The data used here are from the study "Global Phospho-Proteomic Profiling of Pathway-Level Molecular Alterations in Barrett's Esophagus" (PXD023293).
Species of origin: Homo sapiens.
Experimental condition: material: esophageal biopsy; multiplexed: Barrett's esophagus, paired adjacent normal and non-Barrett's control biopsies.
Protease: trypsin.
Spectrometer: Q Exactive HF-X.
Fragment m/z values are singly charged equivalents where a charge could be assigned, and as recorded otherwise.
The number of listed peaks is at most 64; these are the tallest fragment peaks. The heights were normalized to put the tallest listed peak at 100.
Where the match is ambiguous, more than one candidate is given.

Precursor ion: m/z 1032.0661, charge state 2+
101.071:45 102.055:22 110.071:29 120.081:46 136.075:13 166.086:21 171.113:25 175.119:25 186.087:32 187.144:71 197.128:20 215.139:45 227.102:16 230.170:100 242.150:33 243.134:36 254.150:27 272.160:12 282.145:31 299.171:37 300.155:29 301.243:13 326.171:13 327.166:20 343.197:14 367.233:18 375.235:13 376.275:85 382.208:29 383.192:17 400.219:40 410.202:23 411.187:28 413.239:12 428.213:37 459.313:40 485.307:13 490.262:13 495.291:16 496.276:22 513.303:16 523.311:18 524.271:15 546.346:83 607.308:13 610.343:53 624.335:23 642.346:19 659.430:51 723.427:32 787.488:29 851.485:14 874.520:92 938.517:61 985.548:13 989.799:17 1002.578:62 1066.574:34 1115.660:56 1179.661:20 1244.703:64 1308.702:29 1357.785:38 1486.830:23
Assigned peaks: 101.071 is imm. Q, 102.055 is imm. E, 187.144 is a2, 197.128 is b2-18, 215.139 is b2, 230.170 is whole tag, 282.145 is internal-GLE-18, 299.171 is internal-LQG, 300.155 is internal-GLE, 326.171 is b3-17, 343.197 is b3, 376.275 is y1, 382.208 is b4-18, 383.192 is b4-17, 400.219 is b4, 413.239 is internal-GLEI, 428.213 is internal-QGLE, 459.313 is y2-64, 485.307 is a5, 495.291 is b5-18, 496.276 is b5-17, 513.303 is b5, 523.311 is y2, 546.346 is y3-64, 610.343 is y3, 624.335 is b6-18, 642.346 is b6, 659.430 is y4-64, 723.427 is y4, 787.488 is y5-64, 851.485 is y5, 874.520 is y6-64, 938.517 is y6, 1002.578 is y7-64, 1066.574 is y7, 1115.660 is y8-64, 1179.661 is y8, 1244.703 is y9-64, 1308.702 is y9, 1357.785 is y10-64, 1486.830 is y11-64
Top hit: TLQGLEIELQSQLSM[+15.9949]K[+229.1629] (0.75); or TIQGLEIELQSQLSM[+15.9949]K[+229.1629] (0.20)
The sequence fits with Ile and with Leu.